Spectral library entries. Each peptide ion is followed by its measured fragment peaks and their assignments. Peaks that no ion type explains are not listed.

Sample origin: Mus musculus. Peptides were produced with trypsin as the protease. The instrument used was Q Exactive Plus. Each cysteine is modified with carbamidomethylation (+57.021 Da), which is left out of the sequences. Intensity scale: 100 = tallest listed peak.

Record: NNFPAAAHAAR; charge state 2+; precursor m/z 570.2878
87.056	8	a1
110.071	11	H immonium
120.081	20	F immonium
158.093	5	y1-NH3
169.097	4	int PA
175.119	8	y1
201.099	8	a2
212.067	18	b2-NH3
229.093	69	b2
240.133	4	int PAA
359.136	8	b3-NH3
376.161	17	b3
382.712	24	y8++
454.256	4	y4
456.246	8	y9++
519.265	4	int PAAAHA
525.288	5	y5
561.278	5	p-H2O++
596.326	9	y6
667.362	16	y7
747.392	6	y8-NH3
764.417	100	y8
Chance of being right: 0.99

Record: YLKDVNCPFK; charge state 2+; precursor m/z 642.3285
129.103	100	y1-H2O
130.087	7	y1-NH3
136.076	85	Y immonium
147.113	14	y1
242.186	7	int LK
249.160	73	a2
277.156	10	b2
294.182	6	y2
391.235	24	y3
495.739	9	b8++
504.254	55	y8++
520.278	7	b4
551.266	11	y4
560.796	15	y9++
665.308	13	y5
764.378	23	y6
879.405	71	y7
990.471	6	b8
1007.499	55	y8
1120.589	6	y9
Chance of being right: 0.99